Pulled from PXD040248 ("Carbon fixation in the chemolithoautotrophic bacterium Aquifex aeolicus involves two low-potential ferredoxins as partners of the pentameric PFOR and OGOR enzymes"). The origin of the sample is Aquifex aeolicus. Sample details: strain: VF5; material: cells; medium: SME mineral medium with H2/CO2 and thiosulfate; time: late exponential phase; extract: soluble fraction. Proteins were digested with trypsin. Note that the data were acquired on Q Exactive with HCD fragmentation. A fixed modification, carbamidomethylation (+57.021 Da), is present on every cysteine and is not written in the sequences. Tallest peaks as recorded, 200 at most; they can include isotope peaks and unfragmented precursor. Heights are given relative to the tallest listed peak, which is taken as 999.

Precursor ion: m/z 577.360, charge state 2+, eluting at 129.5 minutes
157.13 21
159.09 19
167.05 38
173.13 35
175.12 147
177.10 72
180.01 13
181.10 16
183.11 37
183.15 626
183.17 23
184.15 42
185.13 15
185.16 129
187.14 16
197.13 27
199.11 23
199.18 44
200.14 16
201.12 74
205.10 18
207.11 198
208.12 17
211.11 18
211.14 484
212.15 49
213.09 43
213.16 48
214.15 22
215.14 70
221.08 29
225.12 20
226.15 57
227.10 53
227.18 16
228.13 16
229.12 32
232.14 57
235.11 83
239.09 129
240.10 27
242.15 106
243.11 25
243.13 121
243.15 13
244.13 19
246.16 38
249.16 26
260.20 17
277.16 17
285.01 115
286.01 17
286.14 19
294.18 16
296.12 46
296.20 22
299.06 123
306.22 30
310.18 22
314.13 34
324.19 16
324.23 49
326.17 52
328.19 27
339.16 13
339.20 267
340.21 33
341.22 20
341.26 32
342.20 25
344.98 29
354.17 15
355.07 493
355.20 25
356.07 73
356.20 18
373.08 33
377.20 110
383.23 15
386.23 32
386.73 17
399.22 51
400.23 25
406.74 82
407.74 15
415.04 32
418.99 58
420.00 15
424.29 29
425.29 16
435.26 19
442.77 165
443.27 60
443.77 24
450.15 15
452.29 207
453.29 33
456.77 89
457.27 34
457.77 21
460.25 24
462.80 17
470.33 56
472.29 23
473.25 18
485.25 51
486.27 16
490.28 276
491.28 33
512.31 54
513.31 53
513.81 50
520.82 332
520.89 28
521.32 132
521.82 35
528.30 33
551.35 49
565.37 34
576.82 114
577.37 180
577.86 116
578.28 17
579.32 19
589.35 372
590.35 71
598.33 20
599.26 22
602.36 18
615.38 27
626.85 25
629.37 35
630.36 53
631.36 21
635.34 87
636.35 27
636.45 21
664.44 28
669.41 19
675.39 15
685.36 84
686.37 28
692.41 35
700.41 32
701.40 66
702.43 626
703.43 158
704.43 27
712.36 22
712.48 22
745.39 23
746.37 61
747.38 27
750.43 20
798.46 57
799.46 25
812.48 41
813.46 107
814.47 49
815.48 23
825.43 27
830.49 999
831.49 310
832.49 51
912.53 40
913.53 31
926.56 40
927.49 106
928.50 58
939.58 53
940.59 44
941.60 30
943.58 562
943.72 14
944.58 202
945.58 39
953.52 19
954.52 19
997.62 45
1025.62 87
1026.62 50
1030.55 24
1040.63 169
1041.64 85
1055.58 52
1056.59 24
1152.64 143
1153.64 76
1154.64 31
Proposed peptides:
- LPIQLVLMAR [99%]
Molecular formula: C53H96N14O12S | Theoretical neutral mass: 1152.7053 Da | Explained intensity: 54% | Bond coverage: 9 of 9 | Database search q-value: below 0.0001 | Protein: Ferredoxin oxidoreductase (ENJ61_06580, A0A7C5Q589) | Species: Aquifex aeolicus | Observed mass: 1152.705 Da | Order not shown by the fragments: none
Fragment matches: 830.49 y(7); 183.15 a(2); 702.43 y(6); 943.58 y(8); 211.14 b(2); 589.35 y(5); 520.82 y(9)++; 831.49 y(7) isotope; 490.28 y(4); 339.20 internal-PIQ; 452.29 b(4); 944.58 y(8) isotope; 1040.63 y(9); 703.43 y(6) isotope; 175.12 y(1); 521.32 y(9)++ isotope; 185.16 internal-LV-CO; 377.20 y(3); 813.46 y(7)-NH3; 242.15 internal-IQ; 1041.64 y(9) isotope; 590.35 y(5) isotope; 512.31 y(9)-NH3++; 832.49 y(7) 2nd isotope; 814.47 y(7)-NH3 isotope; 551.35 internal-PIQLV; 324.23 b(3); 212.15 b(2) isotope; 213.16 internal-LV; 184.15 a(2) isotope; 926.56 y(8)-NH3; 945.58 y(8) 2nd isotope; 246.16 y(2); 521.82 y(9)++ 2nd isotope; 565.37 b(5); 453.29 b(4) isotope; 491.28 y(4) isotope; 340.21 internal-PIQ isotope; 306.22 b(3)-H2O; 424.29 a(4); 664.44 b(6); 472.29 y(8)++; 815.48 y(7)-NH3 2nd isotope; 214.15 internal-IQ-CO; 636.45 a(6); 341.22 internal-QLV; 435.26 b(4)-NH3; 473.25 y(4)-NH3; 425.29 a(4) isotope; 243.15 internal-IQ isotope